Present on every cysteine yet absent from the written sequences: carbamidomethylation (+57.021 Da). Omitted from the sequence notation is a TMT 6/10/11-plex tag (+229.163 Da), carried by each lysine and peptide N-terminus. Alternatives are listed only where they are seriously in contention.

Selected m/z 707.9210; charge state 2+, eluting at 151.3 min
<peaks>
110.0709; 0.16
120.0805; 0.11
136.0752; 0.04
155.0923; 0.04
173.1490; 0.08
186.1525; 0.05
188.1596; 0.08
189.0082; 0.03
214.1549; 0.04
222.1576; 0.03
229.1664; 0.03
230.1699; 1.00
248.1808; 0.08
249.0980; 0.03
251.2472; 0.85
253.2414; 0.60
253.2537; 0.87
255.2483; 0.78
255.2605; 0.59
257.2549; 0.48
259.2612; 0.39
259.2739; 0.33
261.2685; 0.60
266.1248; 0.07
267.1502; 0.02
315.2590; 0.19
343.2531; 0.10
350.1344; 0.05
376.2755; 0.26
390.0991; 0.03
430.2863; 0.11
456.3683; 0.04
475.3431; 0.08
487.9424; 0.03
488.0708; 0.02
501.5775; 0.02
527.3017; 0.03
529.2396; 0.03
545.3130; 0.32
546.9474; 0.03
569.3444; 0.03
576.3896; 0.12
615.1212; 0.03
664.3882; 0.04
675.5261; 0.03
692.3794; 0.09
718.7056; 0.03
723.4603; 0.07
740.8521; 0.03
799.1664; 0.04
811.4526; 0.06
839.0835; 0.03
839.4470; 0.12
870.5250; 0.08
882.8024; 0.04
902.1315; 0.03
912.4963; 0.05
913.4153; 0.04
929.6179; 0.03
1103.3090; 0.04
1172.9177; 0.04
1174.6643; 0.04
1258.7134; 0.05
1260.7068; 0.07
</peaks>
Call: ISDFFTVK
ID confidence: firm
Modifications: only the fixed ones | Chemical formula: C62[13C]8H109N11[15N]2O17 | Monoisotopic mass: 1413.8273 Da | Error: +0.1 ppm | Source protein: Uncharacterized protein (MGAL_10B090535, A0A8B6FAM6) | Precursor neutral mass: 1413.827 Da
Ions assigned: immonium F 120.08, intact tag 230.17, a1 315.26, b1 343.25, y1 376.28, b2 430.29, y2 475.34, b3-H2O 527.30, b3 545.31, y3 576.39, a4 664.39, b4 692.38, y4 723.46, a5 811.45, b5 839.45, y5 870.53

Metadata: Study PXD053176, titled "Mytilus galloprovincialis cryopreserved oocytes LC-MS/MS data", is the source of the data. The biological material was derived from Mytilus galloprovincialis. Recorded for this sample: material: oocytes; multiplexed conditions: seawater control, DMSO 1.5 M, ethylene glycol 1.5 M, each cryoprotectant with flash freezing or monitored slow freezing; fraction: 7. Protease: trypsin. The instrument used was LTQ Orbitrap Elite.